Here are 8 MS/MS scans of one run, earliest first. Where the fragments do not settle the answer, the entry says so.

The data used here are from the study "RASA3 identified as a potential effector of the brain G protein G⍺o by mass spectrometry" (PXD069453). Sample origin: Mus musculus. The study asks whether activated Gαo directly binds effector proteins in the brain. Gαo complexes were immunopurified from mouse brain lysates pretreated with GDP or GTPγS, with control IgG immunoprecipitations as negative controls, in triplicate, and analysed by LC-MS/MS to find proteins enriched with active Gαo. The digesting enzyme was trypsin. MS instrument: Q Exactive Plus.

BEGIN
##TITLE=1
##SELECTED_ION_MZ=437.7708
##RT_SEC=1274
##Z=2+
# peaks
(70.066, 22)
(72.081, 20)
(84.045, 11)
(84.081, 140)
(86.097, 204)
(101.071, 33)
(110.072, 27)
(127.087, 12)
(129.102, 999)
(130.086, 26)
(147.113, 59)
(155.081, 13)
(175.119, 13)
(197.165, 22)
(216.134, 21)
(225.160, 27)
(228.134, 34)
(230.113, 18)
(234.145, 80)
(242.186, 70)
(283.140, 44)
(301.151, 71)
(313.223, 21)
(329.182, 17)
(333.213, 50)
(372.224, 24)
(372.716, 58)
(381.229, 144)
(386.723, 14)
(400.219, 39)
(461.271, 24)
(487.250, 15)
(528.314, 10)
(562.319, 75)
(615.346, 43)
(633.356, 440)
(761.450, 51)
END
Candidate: LKATQVSK [high, 90%]
Mods: none | Theoretical neutral mass: 873.5284 Da
Ions assigned: 72.081 (immonium V), 84.045 (immonium Q-NH3), 84.081 (immonium K-NH3), 86.097 (immonium L/I), 101.071 (immonium Q), 129.102 (y1-H2O), 130.086 (y1-NH3), 147.113 (y1), 216.134 (y2-H2O), 225.160 (b2-NH3), 228.134 (internal-QV), 230.113 (internal-TQ), 234.145 (y2), 242.186 (b2), 283.140 (internal-ATQ-H2O), 301.151 (internal-ATQ), 313.223 (b3), 329.182 (internal-TQV), 333.213 (y3), 372.224 (y7-H2O(2+)), 372.716 (y7-NH3(2+)), 381.229 (y7(2+)), 400.219 (internal-ATQV), 461.271 (y4), 562.319 (y5), 615.346 (y6-H2O), 633.356 (y6), 761.450 (y7)

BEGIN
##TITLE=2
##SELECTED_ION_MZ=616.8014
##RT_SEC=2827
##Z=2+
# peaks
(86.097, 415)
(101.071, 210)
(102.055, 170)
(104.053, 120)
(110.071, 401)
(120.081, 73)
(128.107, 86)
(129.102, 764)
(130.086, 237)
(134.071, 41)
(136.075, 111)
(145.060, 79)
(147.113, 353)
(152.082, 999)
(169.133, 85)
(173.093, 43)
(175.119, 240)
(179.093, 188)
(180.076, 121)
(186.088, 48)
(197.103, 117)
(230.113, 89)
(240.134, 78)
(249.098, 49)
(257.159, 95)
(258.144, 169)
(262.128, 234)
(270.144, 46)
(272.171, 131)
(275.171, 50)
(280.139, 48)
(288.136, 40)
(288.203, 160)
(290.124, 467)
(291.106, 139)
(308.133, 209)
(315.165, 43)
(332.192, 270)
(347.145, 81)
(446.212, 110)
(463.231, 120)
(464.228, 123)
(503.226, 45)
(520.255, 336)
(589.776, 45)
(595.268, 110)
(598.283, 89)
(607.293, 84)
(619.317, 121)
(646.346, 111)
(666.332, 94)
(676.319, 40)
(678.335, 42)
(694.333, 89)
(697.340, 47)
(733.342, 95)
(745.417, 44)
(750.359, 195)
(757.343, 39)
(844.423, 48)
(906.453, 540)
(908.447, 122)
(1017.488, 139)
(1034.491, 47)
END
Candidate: no reliable match

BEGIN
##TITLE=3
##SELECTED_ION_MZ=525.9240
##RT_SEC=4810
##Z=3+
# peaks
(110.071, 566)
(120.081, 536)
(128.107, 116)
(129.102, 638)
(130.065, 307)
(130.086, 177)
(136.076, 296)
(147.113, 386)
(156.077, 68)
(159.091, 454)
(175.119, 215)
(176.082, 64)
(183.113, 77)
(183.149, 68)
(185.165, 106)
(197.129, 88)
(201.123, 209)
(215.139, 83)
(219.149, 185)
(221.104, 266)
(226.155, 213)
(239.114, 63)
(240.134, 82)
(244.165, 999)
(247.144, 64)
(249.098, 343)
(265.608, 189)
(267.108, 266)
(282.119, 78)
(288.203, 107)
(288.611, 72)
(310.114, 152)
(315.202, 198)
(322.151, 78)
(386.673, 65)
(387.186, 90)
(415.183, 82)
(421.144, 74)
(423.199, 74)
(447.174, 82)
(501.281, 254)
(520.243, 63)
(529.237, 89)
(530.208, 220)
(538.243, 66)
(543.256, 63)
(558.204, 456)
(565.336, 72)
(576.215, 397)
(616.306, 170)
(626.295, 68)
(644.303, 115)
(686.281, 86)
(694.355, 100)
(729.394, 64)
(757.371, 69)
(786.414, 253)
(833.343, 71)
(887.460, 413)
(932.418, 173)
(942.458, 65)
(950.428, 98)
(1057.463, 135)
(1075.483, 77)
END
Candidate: unassigned

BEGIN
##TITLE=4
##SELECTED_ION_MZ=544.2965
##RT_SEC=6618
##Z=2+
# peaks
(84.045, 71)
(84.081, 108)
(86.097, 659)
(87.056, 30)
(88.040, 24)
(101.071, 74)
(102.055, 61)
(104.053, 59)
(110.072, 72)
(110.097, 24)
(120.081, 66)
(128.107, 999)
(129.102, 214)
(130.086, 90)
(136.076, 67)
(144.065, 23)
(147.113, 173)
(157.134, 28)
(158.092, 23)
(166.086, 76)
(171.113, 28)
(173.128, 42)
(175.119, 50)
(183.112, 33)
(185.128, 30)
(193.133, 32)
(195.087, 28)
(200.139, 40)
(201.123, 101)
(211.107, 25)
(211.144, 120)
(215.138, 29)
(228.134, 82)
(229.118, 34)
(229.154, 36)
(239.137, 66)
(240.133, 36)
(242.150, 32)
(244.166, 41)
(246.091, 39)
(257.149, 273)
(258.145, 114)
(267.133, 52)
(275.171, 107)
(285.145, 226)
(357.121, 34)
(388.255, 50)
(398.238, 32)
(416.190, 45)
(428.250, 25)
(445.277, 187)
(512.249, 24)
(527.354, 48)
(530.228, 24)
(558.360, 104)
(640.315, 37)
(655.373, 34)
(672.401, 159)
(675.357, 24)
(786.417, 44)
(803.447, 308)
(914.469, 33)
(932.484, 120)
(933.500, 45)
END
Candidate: unknown

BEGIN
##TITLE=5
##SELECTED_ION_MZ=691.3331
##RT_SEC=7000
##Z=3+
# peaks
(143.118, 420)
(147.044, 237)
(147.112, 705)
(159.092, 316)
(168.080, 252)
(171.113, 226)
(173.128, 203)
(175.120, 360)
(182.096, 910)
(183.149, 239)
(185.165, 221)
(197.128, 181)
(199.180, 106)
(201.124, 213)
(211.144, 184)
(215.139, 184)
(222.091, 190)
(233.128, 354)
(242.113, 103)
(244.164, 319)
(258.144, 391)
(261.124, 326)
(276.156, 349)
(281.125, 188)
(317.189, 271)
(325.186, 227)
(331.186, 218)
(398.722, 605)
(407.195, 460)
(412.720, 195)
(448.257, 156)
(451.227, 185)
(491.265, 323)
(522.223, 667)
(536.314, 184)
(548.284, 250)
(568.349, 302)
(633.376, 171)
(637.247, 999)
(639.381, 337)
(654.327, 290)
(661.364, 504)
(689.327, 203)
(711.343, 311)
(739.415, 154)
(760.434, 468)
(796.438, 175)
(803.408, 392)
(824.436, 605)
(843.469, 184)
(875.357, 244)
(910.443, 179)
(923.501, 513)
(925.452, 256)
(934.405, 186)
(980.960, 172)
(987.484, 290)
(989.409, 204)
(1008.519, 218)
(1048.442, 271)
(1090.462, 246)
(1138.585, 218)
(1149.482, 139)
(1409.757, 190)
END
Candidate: not identified

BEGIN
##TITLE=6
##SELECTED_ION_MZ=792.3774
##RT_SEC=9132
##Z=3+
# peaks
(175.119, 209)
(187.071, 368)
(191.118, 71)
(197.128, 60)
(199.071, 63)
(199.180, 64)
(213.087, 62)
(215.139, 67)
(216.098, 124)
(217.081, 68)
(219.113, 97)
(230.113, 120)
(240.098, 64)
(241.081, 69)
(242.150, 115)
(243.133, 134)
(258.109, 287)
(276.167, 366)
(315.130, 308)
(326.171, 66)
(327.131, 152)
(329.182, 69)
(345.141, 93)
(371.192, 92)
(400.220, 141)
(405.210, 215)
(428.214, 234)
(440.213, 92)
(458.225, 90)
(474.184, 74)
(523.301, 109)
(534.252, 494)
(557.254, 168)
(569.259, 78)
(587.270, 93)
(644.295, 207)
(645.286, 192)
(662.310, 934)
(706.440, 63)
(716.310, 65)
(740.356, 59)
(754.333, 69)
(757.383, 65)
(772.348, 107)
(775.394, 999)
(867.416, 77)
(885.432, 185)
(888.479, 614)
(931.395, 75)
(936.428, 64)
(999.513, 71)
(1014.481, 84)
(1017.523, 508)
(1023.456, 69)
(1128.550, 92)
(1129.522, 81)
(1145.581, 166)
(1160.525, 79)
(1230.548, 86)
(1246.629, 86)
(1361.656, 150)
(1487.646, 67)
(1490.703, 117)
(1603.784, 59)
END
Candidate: unknown

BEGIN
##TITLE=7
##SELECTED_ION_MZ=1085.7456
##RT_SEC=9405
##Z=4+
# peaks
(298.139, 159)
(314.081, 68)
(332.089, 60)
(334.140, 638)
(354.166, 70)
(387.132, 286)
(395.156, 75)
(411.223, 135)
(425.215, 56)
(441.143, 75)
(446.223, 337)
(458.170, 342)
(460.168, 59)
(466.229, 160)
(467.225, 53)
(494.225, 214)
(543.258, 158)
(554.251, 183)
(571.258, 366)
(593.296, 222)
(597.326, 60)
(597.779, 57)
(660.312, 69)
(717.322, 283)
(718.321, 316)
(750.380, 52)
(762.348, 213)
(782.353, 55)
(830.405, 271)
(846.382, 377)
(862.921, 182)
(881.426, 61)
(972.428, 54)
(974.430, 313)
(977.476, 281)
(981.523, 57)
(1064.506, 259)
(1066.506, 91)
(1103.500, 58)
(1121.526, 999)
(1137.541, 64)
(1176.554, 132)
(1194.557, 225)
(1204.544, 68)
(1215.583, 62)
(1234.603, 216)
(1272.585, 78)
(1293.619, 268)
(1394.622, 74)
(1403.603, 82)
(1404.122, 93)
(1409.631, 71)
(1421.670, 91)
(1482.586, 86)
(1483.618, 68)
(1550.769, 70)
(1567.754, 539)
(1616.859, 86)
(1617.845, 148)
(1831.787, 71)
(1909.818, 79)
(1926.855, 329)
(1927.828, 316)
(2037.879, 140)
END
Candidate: unknown

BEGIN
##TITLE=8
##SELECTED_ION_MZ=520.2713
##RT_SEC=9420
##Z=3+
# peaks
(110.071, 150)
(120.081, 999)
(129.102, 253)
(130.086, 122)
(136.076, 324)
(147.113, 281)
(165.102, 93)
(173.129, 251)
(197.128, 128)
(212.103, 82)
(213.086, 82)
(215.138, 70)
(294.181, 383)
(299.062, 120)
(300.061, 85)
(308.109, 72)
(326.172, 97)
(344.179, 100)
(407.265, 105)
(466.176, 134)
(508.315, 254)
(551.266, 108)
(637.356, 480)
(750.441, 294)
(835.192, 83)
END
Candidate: unassigned